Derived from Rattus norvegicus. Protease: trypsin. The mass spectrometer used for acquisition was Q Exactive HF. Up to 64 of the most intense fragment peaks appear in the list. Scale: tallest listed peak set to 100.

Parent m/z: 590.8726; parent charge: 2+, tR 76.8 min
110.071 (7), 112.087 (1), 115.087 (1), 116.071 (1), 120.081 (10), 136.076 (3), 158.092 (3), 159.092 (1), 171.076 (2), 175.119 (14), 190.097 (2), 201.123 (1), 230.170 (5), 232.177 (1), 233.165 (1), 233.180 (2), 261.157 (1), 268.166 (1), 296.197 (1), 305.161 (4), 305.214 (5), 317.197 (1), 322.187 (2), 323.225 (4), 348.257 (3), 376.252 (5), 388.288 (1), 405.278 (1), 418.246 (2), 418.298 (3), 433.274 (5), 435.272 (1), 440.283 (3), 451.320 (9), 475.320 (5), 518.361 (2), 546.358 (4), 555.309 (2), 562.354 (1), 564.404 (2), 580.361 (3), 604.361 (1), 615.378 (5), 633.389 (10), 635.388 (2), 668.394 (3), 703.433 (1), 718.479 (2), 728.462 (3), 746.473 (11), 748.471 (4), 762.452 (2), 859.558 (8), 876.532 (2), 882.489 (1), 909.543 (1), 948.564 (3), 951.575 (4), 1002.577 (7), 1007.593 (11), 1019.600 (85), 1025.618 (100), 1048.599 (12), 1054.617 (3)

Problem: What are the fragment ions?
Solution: [(112.087, "imm. R-NH3"), (120.081, "imm. F"), (158.092, "y1-NH3"), (175.119, "y1"), (305.161, "y2-NH3"), (305.214, "intact tag"), (322.187, "y2"), (405.278, "a1"), (418.246, "y3-NH3"), (433.274, "b1"), (435.272, "y3"), (518.361, "a2"), (546.358, "b2"), (615.378, "b3-H2O"), (633.389, "b3"), (635.388, "y5"), (718.479, "a4"), (728.462, "b4-H2O"), (746.473, "b4"), (748.471, "y6"), (859.558, "b5")]

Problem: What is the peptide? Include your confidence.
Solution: (tmtpro)-QLSILFR (secure)

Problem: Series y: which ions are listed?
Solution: y1, y2, y3, y5 and y6.

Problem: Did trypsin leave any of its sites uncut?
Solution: None were missed.

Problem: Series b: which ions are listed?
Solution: b1, b2, b3, b4 and b5.